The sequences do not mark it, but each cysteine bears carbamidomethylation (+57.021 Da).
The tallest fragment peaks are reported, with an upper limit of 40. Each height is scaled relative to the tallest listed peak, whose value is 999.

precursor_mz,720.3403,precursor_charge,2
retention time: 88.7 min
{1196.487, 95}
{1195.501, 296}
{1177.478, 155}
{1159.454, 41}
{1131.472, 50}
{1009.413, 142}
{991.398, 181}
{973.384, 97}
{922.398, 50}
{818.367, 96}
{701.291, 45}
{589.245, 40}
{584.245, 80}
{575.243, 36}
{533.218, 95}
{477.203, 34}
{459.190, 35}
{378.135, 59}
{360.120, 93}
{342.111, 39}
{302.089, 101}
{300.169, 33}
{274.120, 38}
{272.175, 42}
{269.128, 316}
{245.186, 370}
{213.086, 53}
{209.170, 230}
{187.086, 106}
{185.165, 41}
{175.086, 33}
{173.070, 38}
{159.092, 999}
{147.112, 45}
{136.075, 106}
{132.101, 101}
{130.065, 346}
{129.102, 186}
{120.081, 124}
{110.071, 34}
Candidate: ETM[Oxidation]VKDDSSWII
P(correct): 0.99
Other candidates: none
Chemical formula: C62H98N14O23S; Calculated monoisotopic mass: 1438.6650 Da; Mass error: +0.7 ppm; Share of listed intensity explained: 53%; Order taken from the database: E1-M3, K5-S8
Ion assignments:
y1 132.10
y2 245.19
b3 378.14
b4 477.20
b8 922.40
b9 1009.41
b10 1195.50
b2-H2O 213.09
b3-H2O 360.12
b4-H2O 459.19
b9-H2O 991.40
b10-H2O 1177.48
b10-H2O²⁺ 589.25
WI-CO internal 272.18
SW internal 274.12
WI internal 300.17
imm W 159.09

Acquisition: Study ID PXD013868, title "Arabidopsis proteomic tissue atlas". Sample from Arabidopsis thaliana. Atlas of the proteome and phosphoproteome of 30 tissues of Arabidopsis thaliana Col-0, with protein complex profiling by size-exclusion chromatography in leaf, flower and root, and a seed protein chase experiment with cycloheximide or MG132 over 8 to 24 h. Each sample was deeply fractionated offline, so runs are fractions of samples. Conditions of this sample: strain: Columbia-0; genotype: wild type. Proteolysis was carried out with trypsin. Run on Q Exactive HF, fragmented with HCD.